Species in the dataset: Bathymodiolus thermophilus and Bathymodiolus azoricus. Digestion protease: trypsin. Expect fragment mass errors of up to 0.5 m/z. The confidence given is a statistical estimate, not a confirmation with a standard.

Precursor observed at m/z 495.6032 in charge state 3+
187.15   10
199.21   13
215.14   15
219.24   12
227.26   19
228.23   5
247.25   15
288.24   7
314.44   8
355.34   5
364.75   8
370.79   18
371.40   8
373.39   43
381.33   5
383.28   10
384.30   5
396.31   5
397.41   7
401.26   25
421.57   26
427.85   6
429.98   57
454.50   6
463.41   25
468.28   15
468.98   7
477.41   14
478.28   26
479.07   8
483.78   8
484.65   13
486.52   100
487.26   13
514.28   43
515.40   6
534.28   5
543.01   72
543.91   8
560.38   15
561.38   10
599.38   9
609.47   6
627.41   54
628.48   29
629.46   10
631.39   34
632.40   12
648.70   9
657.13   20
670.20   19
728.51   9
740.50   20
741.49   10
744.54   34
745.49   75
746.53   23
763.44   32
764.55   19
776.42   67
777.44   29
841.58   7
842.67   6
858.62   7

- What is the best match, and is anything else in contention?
  GDDIIIINADNLAK - almost certain, 99%

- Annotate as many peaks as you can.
  y5 = 560.38, y6 = 631.39, y7 = 745.49, y7^2 = 373.39, y8 = 858.62, y8^2 = 429.98, y9^2 = 486.52, y10^2 = 543.01, y12^2 = 657.13, b3 = 288.24, b4 = 401.26, b5 = 514.28, b6 = 627.41, b7 = 740.50, b7^2 = 370.79, b8^2 = 427.85, b9^2 = 463.41, b13^2 = 670.20, y8-NH3 = 841.58, b4-H2O = 383.28, b6-H2O = 609.47, b9-H2O^2 = 454.50, y11^2 or a6 = 599.38, b5+i = 515.40, b6+i = 628.48, y6+i = 632.40, b7+i = 741.49, y7+i = 746.53

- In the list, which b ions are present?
  b3, b4, b5, b6, b7, b8, b9 and b13.

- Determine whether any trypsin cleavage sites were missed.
  Count: 0.